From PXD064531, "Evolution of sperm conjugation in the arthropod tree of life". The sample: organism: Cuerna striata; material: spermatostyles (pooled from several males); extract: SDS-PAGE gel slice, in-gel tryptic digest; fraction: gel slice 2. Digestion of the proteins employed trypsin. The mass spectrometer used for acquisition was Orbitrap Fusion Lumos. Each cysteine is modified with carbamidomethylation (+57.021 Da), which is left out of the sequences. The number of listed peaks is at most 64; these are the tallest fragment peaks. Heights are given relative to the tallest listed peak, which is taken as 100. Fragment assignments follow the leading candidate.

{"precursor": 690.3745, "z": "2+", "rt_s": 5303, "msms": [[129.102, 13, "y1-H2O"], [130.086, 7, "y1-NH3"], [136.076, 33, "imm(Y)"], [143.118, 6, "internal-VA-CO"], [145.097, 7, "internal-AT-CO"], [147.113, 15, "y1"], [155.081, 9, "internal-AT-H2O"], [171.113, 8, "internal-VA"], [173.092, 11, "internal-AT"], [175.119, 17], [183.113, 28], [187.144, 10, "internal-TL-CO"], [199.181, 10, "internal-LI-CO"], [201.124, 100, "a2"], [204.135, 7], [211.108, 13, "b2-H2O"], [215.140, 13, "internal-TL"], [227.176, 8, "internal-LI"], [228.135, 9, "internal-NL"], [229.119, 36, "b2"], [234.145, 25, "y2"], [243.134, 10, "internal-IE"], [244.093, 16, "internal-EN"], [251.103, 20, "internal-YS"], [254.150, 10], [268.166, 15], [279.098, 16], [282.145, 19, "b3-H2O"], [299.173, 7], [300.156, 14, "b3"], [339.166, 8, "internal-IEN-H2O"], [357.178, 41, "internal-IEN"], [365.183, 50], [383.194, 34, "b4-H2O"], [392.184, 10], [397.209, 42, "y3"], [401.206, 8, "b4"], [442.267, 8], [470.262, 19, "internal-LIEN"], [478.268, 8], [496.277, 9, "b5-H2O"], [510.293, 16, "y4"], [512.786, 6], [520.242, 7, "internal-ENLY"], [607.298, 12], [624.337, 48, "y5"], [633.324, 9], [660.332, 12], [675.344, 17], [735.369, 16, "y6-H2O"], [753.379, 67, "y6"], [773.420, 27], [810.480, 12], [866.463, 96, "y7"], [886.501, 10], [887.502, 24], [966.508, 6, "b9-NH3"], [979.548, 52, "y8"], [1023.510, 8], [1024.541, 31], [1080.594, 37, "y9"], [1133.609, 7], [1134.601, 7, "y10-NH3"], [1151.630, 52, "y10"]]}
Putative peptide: EVATLIENLYSK
Match confidence: confident
Mods: none
Monoisotopic mass: 1378.7344 Da
Explained intensity: 74%